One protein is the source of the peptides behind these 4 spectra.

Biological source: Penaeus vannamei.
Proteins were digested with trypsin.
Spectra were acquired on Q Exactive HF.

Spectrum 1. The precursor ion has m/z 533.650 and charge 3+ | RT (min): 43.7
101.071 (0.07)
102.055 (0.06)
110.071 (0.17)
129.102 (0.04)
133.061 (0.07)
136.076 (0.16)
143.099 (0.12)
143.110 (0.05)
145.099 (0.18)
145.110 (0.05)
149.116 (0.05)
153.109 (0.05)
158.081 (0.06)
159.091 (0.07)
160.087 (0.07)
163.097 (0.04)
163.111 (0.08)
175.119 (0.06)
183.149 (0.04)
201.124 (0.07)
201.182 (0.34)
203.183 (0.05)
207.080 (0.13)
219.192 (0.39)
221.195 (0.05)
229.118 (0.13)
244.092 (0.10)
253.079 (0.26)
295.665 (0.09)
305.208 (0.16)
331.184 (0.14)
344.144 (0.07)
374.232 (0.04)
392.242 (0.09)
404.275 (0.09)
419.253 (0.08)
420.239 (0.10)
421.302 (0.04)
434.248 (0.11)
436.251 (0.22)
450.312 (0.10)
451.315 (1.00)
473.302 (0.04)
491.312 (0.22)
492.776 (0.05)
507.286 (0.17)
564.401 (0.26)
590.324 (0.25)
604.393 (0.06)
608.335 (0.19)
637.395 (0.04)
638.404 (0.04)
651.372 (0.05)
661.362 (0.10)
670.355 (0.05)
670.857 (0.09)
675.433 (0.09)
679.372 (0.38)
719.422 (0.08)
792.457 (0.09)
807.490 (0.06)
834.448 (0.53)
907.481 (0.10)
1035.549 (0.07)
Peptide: (itraq8)-MATALDQLK(itraq8) [0.99]
Fragment matches:
101.071 immonium Q
436.251 b1
451.315 y1
507.286 b2
564.401 y2
590.324 b3-H2O
608.335 b3
661.362 b4-H2O
675.433 y3-NH3
679.372 b4
792.457 b5
807.490 y4
907.481 b6
1035.549 b7

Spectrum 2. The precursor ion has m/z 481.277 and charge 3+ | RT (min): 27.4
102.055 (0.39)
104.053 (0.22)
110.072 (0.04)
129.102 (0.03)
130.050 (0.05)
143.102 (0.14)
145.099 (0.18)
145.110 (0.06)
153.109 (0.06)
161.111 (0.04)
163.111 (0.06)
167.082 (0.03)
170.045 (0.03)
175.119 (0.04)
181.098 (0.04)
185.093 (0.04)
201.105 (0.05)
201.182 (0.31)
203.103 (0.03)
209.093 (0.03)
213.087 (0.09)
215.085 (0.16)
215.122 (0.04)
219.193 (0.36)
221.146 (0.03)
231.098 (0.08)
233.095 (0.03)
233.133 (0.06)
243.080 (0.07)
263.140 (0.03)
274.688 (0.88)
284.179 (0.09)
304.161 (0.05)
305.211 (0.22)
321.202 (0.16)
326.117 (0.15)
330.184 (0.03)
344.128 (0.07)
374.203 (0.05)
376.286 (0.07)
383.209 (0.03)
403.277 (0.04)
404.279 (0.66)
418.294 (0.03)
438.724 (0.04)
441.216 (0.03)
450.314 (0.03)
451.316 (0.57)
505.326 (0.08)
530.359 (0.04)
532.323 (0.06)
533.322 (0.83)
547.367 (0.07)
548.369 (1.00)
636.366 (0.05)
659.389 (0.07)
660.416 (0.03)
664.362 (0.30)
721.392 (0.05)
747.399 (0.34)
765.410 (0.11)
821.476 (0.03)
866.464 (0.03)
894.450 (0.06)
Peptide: (itraq8)-VEMTEPK(itraq8) [0.98]
Fragment matches:
102.055 immonium E
104.053 immonium M
203.103 int(TE-CO)
213.087 int(TE-H2O)
215.085 int(MT-H2O)
231.098 int(TE)
233.095 int(MT)
274.688 y2++
305.211 whole tag
376.286 a1
404.279 b1
451.316 y1
505.326 a2
530.359 y2-H2O
533.322 b2
548.369 y2
636.366 a3
664.362 b3
747.399 b4-H2O
765.410 b4
894.450 b5

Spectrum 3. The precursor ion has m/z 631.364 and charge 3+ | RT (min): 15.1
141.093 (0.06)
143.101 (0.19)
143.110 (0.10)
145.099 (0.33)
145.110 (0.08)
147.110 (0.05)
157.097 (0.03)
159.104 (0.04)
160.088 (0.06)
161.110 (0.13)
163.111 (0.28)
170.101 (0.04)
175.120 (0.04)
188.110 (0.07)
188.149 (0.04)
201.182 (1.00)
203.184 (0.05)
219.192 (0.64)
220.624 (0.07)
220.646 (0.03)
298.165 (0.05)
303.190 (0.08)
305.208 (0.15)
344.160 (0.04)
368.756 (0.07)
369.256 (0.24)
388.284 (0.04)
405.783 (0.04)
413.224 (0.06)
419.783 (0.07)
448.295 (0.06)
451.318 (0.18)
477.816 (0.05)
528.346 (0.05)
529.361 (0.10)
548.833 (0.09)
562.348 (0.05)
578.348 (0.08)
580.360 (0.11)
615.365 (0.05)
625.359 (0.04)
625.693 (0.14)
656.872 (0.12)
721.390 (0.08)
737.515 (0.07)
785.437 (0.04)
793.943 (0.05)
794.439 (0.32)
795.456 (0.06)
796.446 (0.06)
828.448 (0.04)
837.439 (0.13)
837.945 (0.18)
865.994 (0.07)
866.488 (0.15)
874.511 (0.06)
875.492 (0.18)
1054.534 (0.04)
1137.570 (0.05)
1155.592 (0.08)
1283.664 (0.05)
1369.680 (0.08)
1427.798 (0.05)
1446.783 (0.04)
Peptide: (itraq8)-K(itraq8)TGSNSEEK(itraq8) [0.99]
Fragment matches:
369.256 b1++
419.783 b2++
448.295 b3++
451.318 y1
548.833 b5++
562.348 y2-H2O
580.360 y2
625.359 precursor-H2O+++
625.693 precursor-NH3+++
656.872 b7++
721.390 b8++
737.515 b1
796.446 y4
1054.534 y7
1137.570 y8-H2O
1155.592 y8

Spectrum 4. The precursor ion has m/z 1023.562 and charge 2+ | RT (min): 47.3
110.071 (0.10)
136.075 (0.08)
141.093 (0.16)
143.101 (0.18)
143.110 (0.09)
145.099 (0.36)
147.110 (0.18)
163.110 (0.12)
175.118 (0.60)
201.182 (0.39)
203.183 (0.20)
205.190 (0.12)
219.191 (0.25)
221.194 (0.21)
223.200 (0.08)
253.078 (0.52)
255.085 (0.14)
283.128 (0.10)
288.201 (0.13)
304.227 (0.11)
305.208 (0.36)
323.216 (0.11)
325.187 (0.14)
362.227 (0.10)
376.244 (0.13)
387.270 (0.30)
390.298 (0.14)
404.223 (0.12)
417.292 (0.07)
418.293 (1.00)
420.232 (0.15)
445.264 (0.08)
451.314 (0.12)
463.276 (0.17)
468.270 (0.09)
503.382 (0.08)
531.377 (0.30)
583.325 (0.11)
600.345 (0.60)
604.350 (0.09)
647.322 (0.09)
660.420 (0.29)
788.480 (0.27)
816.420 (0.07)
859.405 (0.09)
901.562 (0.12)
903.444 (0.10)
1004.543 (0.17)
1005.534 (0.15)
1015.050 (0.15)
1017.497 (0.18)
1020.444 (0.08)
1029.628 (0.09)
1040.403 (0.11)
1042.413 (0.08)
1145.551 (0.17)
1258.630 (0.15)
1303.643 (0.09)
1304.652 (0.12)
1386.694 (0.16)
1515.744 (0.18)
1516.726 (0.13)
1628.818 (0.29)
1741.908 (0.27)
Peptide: (itraq8)-LLEQLQNSSEPVTQR [0.99]
Fragment matches:
175.118 y1
390.298 a1
404.223 y3
418.293 b1
503.382 a2
531.377 b2
583.325 y5-NH3
600.345 y5
660.420 b3
788.480 b4
816.420 y7
901.562 b5
903.444 y8
1015.050 precursor-NH3++
1017.497 y9
1029.628 b6
1145.551 y10
1258.630 y11
1386.694 y12
1515.744 y13
1628.818 y14

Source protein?
Transaldolase (C7M84_011274, A0A3R7M947).

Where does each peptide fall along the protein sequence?
MATALDQLK (11-19), KTGSNSEEK (71-79), LLEQLQNSSEPVTQR (259-273), VEMTEPK (287-293).

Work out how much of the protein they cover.
Residue count: 40 covered of 331 total (12%).